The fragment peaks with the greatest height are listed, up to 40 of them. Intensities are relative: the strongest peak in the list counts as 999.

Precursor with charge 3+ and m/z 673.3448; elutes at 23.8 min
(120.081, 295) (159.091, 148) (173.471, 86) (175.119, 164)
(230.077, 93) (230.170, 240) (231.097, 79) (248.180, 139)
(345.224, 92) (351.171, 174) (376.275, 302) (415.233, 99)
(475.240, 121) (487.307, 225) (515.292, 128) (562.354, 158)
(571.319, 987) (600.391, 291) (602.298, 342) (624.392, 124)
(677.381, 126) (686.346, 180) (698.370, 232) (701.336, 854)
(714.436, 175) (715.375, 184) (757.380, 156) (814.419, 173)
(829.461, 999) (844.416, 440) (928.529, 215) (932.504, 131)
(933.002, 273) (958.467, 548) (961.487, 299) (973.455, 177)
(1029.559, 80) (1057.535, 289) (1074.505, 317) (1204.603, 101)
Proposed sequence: [TMT6plex]-DQELEGGVFLPEYHR - almost certain, 99%
Chemical formula: C88[13C]4H137N22[15N]O28 | Theoretical neutral mass: 2017.0108 Da | Mass error: +0.9 ppm | Explained intensity: 41% | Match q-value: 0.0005
Peak labels: immonium F 120.081, y1 175.119, cleaved tag 230.170, y5^2+ 351.171, y3 475.240, b3 602.298, y5 701.336, b4 715.375, y6 814.419, b5 844.416, b7 958.467, y7 961.487, b8 1057.535, b9 1204.603

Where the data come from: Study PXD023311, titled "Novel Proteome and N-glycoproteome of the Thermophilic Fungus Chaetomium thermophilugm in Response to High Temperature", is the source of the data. The sample was sourced from Thermochaetoides thermophila. Sample conditions: strain: CGMCC 3.17990; material: mycelium; medium: CCM medium; time: 3 days growth; temperature: 30, 50 and 55 °C mixed in one TMT set; fraction: 5. Proteolysis was carried out with trypsin. Precursors were fragmented using HCD; instrument: Q Exactive Plus.